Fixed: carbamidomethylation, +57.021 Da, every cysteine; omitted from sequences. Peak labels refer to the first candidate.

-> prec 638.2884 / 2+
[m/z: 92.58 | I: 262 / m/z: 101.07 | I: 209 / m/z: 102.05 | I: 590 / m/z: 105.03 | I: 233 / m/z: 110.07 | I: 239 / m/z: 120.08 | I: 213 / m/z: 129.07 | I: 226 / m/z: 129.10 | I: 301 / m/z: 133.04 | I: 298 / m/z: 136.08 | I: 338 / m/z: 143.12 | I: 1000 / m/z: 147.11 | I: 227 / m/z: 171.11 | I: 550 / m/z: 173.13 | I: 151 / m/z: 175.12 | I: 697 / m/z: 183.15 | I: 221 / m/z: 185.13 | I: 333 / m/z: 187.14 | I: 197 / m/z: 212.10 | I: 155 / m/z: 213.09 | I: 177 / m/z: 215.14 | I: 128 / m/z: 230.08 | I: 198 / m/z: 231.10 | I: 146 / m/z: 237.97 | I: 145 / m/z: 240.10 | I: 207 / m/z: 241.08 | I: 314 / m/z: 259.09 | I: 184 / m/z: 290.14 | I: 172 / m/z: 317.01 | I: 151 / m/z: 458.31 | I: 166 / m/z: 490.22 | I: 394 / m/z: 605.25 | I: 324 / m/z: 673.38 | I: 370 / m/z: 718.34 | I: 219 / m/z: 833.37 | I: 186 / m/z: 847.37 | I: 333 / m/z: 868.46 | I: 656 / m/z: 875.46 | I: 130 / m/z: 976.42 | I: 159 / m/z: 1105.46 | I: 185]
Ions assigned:
y1 +R	175.12
y2 +D	290.14
y4 +AE	490.22
y5 +D	605.25
y6 +L	718.34
y7 +E	847.37
y8 +E	976.42
y9 +E	1105.46
b2 +AV	171.11
a2	143.12
immonium E	102.05
Candidate sequences: {"AVEEELDAEDR": "99%"}
Modified residues: none
Explained intensity: 41%
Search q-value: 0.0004
Protein match: Sodium-dependent neutral amino acid transporter SLC6A17 (SLC6A17, Q9H1V8)
Precursor neutral mass: 1274.562 Da
Stretches of unproven order: A1-V2, A8-E9

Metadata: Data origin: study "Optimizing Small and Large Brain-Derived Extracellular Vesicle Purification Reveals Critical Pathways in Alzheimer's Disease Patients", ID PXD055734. Organism of origin: Homo sapiens. Proteins were proteolysed with trypsin. Tandem mass spectra were obtained on Q Exactive by means of HCD fragmentation.